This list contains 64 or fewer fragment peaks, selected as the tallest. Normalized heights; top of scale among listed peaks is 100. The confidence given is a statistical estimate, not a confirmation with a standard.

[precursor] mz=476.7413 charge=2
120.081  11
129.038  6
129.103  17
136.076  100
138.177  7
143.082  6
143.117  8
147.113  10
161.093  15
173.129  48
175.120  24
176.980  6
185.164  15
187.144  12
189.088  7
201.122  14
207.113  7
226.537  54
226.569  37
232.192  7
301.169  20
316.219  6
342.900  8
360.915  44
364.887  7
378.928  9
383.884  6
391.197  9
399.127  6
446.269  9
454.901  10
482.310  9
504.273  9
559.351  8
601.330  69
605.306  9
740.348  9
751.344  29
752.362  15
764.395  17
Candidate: TSYPLSER
Chance of being right: 0.98
Other possibilities: none in contention
Modifications: none
Calculated monoisotopic mass: 951.4662 Da
Protein: Lysosomal dipeptide transporter MFSD1 (FOMPIDRAFT_1114022, S8EGS7)
Residues: 209-216
Residues whose order the peaks leave open: T1-S2, S6-E7
What each peak is: 136.076 immonium Y; 161.093 a2; 175.120 y1; 189.088 b2; 301.169 y5^2; 391.197 y3; 504.273 y4; 601.330 y5; 764.395 y6

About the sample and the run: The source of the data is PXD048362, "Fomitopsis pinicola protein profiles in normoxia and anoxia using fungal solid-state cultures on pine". The sample derives from Fomitopsis pinicola. Proteolytic enzyme: trypsin. MS/MS acquired on Orbitrap Exploris 480.